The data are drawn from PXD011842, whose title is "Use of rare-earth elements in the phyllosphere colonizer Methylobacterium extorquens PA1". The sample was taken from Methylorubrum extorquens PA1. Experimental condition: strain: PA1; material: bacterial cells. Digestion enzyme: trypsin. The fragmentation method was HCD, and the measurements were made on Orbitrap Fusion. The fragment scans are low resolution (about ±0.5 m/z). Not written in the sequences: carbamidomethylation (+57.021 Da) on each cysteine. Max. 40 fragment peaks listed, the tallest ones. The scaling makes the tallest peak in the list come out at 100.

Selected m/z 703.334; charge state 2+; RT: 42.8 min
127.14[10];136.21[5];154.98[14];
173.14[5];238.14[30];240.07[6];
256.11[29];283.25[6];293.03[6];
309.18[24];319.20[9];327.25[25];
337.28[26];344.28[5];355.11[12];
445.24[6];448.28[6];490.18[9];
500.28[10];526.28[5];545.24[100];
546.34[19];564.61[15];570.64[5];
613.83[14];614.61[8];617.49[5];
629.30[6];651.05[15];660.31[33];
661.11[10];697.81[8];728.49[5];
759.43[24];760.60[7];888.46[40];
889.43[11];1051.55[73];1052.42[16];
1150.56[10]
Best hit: GPTVYEVDPESGR, probability 0.99
PTMs: none
Elemental formula: C60H92N16O23
Share of listed intensity explained: 79%
Backbone bonds with an ion: 9 of 12
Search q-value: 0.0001
Peak identities: a2 127.14, immonium Y 136.21, b2 154.98, b3-H2O 238.14, b3 256.11, y3 319.20, a4 327.25, b4-H2O 337.28, b4 355.11, y4 448.28, b5-H2O 500.28, y9^2 526.28, y5 545.24, y5 iso1 546.34, y11-H2O^2 617.49, b6-H2O 629.30, y6 660.31, b7-H2O 728.49, y7 759.43, y7 iso1 760.60, y8 888.46, y8 iso1 889.43, y9 1051.55, y9 iso1 1052.42, y10 1150.56